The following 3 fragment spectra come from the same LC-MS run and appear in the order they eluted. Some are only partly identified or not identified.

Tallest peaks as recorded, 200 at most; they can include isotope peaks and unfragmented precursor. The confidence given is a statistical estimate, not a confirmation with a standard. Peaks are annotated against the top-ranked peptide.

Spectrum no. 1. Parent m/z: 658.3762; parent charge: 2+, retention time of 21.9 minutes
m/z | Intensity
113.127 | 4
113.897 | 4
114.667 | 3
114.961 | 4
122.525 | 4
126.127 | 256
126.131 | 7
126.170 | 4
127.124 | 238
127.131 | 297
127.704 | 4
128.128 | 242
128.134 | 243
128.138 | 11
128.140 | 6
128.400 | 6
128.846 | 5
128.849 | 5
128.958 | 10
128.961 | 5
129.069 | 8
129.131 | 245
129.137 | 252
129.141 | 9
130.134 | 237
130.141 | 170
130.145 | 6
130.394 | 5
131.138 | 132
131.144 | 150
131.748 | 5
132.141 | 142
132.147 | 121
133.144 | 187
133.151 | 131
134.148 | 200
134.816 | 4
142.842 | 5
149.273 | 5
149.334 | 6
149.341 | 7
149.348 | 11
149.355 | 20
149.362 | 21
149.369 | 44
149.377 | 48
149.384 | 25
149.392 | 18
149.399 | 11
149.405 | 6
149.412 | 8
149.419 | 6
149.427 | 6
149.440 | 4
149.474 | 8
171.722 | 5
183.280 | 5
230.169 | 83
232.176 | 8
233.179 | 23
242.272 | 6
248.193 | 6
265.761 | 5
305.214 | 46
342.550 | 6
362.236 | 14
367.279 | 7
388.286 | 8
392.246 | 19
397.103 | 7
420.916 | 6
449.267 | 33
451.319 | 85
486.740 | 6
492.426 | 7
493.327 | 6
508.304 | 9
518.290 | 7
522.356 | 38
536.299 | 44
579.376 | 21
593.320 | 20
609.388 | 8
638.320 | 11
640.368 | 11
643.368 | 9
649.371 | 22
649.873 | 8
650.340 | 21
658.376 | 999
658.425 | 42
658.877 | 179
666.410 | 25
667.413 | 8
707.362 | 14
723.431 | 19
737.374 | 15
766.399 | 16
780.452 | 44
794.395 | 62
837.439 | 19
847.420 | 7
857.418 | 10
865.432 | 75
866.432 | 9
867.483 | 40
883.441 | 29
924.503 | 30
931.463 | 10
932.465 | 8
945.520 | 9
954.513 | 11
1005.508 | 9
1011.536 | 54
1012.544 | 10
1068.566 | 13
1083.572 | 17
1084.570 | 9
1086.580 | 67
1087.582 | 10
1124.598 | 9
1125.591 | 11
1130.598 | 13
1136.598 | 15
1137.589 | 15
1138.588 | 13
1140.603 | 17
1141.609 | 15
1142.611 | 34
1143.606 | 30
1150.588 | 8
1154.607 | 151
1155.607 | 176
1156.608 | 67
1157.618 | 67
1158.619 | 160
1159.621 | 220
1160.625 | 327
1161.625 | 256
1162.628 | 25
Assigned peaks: 451.319 y1 +K[TMTpro]; 522.356 y2 +A; 609.388 y3 +S; 666.410 y4 +G; 723.431 y5 +G; 780.452 y6 +G; 867.483 y7 +S; 924.503 y8 +G; 392.246 b1 +[TMTpro]-S; 449.267 b2 +G; 536.299 b3 +S; 593.320 b4 +G; 650.340 b5 +G; 707.362 b6 +G; 794.395 b7 +S; 865.432 b8 +A; 518.290 b3-H2O; 847.420 b8-H2O; 508.304 a3; 766.399 a7; 837.439 a8; 649.371 p-H2O 2+; 658.376 p 2+; 305.214 tag ion; 126.127 reporter; 126.131 reporter; 127.124 reporter; 127.131 reporter; 128.128 reporter; 128.134 reporter; 128.138 reporter; 128.140 reporter; 129.131 reporter; 129.137 reporter; 129.141 reporter; 130.134 reporter; 130.141 reporter; 130.145 reporter; 131.138 reporter; 131.144 reporter; 132.141 reporter; 132.147 reporter; 133.144 reporter; 133.151 reporter; 134.148 reporter; 649.873 p-H2O 2+ isotope; 658.877 p 2+ isotope; 667.413 y4 isotope; 866.432 b8 isotope
Possible sequences: {"[TMTpro]-SGSGGGSAK[TMTpro]": "55%", "[TMTpro]-GSSGGSGAK[TMTpro]": "40%"}
More than one sequence is compatible with the scan.

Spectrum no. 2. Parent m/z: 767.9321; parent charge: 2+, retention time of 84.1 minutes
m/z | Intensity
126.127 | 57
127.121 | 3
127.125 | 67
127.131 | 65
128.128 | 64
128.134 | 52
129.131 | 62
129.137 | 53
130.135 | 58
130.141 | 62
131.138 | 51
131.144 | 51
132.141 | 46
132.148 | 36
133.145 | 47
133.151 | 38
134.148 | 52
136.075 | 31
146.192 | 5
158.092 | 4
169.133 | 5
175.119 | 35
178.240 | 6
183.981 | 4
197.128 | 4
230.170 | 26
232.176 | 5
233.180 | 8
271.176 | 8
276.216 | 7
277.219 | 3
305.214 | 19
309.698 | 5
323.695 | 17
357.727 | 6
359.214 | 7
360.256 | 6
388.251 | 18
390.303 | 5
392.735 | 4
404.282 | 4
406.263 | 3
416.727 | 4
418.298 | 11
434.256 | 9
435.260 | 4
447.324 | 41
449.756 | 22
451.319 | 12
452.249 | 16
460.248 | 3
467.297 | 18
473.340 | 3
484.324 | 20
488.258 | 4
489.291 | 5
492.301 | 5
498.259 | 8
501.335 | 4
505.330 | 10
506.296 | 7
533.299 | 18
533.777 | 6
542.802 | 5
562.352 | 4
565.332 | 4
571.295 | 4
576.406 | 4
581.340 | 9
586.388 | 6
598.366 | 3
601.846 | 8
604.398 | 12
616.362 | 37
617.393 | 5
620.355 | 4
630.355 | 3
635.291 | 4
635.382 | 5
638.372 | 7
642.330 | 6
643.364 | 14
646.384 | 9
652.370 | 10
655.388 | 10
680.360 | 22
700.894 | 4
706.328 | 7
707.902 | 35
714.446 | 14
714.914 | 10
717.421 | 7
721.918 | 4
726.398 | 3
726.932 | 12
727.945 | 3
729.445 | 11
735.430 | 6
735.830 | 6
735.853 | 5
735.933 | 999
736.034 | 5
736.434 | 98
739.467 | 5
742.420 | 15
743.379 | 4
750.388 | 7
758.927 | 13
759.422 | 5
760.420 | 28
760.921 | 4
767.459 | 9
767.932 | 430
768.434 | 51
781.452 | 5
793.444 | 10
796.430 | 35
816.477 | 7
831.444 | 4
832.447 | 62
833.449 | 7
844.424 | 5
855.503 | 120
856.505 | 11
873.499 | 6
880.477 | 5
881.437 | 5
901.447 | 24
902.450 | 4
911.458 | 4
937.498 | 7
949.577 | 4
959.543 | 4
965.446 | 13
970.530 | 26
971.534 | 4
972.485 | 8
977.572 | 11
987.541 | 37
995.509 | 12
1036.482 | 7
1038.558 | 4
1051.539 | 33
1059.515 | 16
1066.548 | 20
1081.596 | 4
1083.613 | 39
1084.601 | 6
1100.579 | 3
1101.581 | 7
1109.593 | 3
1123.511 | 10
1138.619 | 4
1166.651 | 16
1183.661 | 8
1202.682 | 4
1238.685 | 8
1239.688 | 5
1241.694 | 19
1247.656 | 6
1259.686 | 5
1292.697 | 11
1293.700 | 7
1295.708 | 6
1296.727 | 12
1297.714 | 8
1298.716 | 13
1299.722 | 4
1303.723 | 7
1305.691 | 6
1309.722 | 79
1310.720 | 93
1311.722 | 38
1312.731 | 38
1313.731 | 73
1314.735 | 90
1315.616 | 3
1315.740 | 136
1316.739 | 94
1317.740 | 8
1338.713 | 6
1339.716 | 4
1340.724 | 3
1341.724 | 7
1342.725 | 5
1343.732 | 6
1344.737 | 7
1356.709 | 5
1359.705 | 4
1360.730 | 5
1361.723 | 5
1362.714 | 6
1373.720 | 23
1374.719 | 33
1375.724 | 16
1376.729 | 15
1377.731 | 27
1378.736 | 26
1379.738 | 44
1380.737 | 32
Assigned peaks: 175.119 y1 +R; 484.324 y4 +PVL; 598.366 y5 +N; 655.388 y6 +G; 742.420 y7 +S; 855.503 y8 +L; 970.530 y9 +D; 1083.613 y10 +I; 452.249 b1 +[TMTpro]-M[Oxidation]; 565.332 b2 +I; 680.360 b3 +D; 793.444 b4 +L; 880.477 b5 +S; 937.498 b6 +G; 1051.539 b7 +N; 1247.656 b9 +PV; 158.092 y1-NH3; 271.176 y2-NH3; 467.297 y4-NH3; 581.340 y5-NH3; 501.335 b2-CH4SO; 616.362 b3-CH4SO; 729.445 b4-CH4SO; 816.477 b5-CH4SO; 873.499 b6-CH4SO; 987.541 b7-CH4SO; 1084.601 b8-CH4SO; 1183.661 b9-CH4SO; 652.370 a3; 735.933 p-CH4SO 2+; 758.927 p-H2O 2+; 767.932 p 2+; 305.214 tag ion; 126.127 reporter; 127.121 reporter; 127.125 reporter; 127.131 reporter; 128.128 reporter; 128.134 reporter; 129.131 reporter; 129.137 reporter; 130.135 reporter; 130.141 reporter; 131.138 reporter; 131.144 reporter; 132.141 reporter; 132.148 reporter; 133.145 reporter; 133.151 reporter; 134.148 reporter; 736.434 p-CH4SO 2+ isotope; 759.422 p-H2O 2+ isotope; 768.434 p 2+ isotope; 856.505 y8 isotope; 971.534 y9 isotope
Possible sequences: {"[TMTpro]-M[Oxidation]IDLSGNPVLR": "90%"}
Molecular formula: C60[13C]7H116N16[15N]2O20S; Share of listed intensity explained: 61%; Bond coverage: 9 of 10; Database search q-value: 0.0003; Protein's organism: Homo sapiens

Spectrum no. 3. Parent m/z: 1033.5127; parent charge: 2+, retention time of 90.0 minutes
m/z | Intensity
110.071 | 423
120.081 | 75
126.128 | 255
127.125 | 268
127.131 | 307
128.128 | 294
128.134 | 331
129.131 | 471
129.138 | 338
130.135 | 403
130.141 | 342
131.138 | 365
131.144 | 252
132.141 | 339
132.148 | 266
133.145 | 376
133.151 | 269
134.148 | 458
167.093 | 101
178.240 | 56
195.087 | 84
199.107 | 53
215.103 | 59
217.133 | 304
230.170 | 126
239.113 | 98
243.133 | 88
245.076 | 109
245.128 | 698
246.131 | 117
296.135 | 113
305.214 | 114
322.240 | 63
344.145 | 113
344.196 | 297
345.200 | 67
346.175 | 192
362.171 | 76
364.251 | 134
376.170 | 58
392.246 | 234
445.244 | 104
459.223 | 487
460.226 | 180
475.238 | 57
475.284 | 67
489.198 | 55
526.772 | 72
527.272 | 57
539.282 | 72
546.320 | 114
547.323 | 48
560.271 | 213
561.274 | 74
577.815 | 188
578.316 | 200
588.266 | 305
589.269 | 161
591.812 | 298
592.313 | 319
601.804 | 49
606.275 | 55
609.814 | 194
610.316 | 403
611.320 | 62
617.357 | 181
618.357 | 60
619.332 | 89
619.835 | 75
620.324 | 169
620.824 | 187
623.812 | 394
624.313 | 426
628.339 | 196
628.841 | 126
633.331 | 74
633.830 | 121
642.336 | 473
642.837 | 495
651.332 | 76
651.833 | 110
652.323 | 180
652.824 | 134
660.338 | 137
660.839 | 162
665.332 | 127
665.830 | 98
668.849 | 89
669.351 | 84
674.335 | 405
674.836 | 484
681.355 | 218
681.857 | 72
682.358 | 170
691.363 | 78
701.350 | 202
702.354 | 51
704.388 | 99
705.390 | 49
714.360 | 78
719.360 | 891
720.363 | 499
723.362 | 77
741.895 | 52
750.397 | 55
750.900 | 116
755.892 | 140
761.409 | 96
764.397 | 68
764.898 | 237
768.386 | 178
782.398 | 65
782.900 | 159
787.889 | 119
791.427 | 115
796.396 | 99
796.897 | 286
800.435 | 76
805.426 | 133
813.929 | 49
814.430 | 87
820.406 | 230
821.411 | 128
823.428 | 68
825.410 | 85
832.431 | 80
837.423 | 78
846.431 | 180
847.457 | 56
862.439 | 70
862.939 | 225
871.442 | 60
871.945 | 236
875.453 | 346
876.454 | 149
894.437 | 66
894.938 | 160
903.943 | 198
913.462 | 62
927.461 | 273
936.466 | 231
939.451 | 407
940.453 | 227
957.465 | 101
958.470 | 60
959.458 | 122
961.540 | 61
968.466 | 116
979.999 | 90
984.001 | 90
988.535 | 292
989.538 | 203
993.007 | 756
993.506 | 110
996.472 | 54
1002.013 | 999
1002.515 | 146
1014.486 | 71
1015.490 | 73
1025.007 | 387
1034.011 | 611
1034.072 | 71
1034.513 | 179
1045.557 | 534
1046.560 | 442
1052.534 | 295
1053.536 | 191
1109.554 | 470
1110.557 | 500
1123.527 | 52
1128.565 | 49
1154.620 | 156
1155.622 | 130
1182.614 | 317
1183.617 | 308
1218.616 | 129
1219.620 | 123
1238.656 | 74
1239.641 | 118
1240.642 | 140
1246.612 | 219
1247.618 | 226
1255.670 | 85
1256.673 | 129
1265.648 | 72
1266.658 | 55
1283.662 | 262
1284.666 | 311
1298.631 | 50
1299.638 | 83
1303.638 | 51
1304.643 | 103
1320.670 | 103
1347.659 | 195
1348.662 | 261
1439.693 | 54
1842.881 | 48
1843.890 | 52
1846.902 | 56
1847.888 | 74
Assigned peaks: 376.170 y3 +DEL; 475.238 y4 +V; 719.360 y6 +PF; 820.406 y7 +T; 957.465 y8 +H; 1014.486 y9 +G; 1298.631 y12 +GNL; 392.246 b1 +[TMTpro]-S; 539.282 b2 +M[Oxidation]; 610.316 b3 +A; 681.355 b4 +A; 768.386 b5 +S; 825.410 b6 +G; 939.451 b7 +N; 1052.534 b8 +L; 1109.554 b9 +G; 1246.612 b10 +H; 623.812 b10 2+; 1347.659 b11 +T; 674.335 b11 2+; 796.396 b13 2+ +PF; 243.133 y2-H2O; 701.350 y6-H2O; 996.472 y9-H2O; 475.284 b2-CH4SO; 546.320 b3-CH4SO; 617.357 b4-CH4SO; 704.388 b5-CH4SO; 761.409 b6-CH4SO; 875.453 b7-CH4SO; 988.535 b8-CH4SO; 1045.557 b9-CH4SO; 1182.614 b10-CH4SO; 1283.662 b11-CH4SO; 665.332 b11-H2O 2+; 787.889 b13-NH3 2+; 837.423 b14-NH3 2+; 894.437 b15-H2O 2+; 894.938 b15-NH3 2+; 959.458 b16-NH3 2+; 364.251 a1; 1218.616 a10; 1025.007 p-NH3 2+; 296.135 int(GHT); 344.145 int(VDE); 344.196 int(PFV); 346.175 int(TPF); 362.171 int(FVD); 445.244 int(TPFV); 459.223 int(PFVD); 588.266 int(PFVDE); 110.071 imm H; 120.081 imm F; 305.214 tag ion; 126.128 reporter; 127.125 reporter; 127.131 reporter; 128.128 reporter; 128.134 reporter; 129.131 reporter; 129.138 reporter; 130.135 reporter; 130.141 reporter; 131.138 reporter; 131.144 reporter; 132.141 reporter; 132.148 reporter; 133.145 reporter; 133.151 reporter; 134.148 reporter; 345.200 int(PFV) isotope; 460.226 int(PFVD) isotope; 547.323 b3-CH4SO isotope; 589.269 int(PFVDE) isotope; 611.320 b3 isotope; 618.357 b4-CH4SO isotope; 624.313 b10 2+ isotope; 665.830 b11-H2O 2+ isotope; 674.836 b11 2+ isotope; 682.358 b4 isotope; 702.354 y6-H2O isotope; 705.390 b5-CH4SO isotope; 720.363 y6 isotope; 821.411 y7 isotope; 876.454 b7-CH4SO isotope; 940.453 b7 isotope; 958.470 y8 isotope; 989.538 b8-CH4SO isotope; 1015.490 y9 isotope; 1046.560 b9-CH4SO isotope; 1053.536 b8 isotope; 1110.557 b9 isotope; 1183.617 b10-CH4SO isotope; 1219.620 a10 isotope; 1247.618 b10 isotope; 1284.666 b11-CH4SO isotope; 1348.662 b11 isotope
Possible sequences: {"[TMTpro]-SM[Oxidation]AASGNLGHTPFVDEL": "99%"}
Molecular formula: C83[13C]7H141N21[15N]2O30S; Share of listed intensity explained: 59%; Bond coverage: 13 of 16; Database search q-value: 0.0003; Protein's organism: Homo sapiens

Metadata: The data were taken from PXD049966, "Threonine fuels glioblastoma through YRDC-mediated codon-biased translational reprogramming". The sample was obtained from Homo sapiens. Experimental condition: strain: GSC456; material: glioblastoma stem cells; health: glioblastoma; fraction: 04. Proteins were digested with trypsin. Acquisition details: instrument Orbitrap Fusion Lumos, fragmentation HCD.